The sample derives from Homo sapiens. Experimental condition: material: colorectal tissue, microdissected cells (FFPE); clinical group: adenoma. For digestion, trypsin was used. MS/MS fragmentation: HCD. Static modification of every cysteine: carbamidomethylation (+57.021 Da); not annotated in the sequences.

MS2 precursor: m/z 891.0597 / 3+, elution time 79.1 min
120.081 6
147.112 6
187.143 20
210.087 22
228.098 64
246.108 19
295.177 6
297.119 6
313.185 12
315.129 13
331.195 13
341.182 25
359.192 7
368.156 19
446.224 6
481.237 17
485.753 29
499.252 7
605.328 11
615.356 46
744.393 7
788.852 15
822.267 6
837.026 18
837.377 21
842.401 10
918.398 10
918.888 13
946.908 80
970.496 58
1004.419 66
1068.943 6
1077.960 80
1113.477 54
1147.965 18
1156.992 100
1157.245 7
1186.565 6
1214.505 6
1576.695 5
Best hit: GSTISAFDGGSDSSSESEPEEPQSRK
Estimated confidence: near certain, 99%
Elemental formula: C107H167N31O49
Precursor mass error: +1.6 ppm
Explained intensity: 78%
Backbone bonds with an ion: 13 of 25
Residues whose order the peaks leave open: G1-T3, G10-D12, S13-E16, S17-E18, P19-E20, P22-R25
Marked peaks:
| m/z | ion |
|---|---|
| 1156.992 | y22^2 |
| 1077.960 | y20^2 |
| 946.908 | y18^2 |
| 1004.419 | y19^2 |
| 228.098 | b3-H2O |
| 970.496 | y8 |
| 1113.477 | y21^2 |
| 615.356 | y5 |
| 485.753 | y8^2 |
| 341.182 | b4-H2O |
| 837.377 | y15-H2O^2 |
| 246.108 | b3 |
| 788.852 | y14^2 |
| 331.195 | a4 |
| 918.398 | y17^2 |
| 359.192 | b4 |
| 744.393 | y6 |
| 499.252 | b6-H2O |
| 446.224 | b5 |
| 1068.943 | y20-H2O^2 |
| 1186.565 | y10 |
| 120.081 | imm(F) |
| 147.112 | y1 |
| 1576.695 | y14 |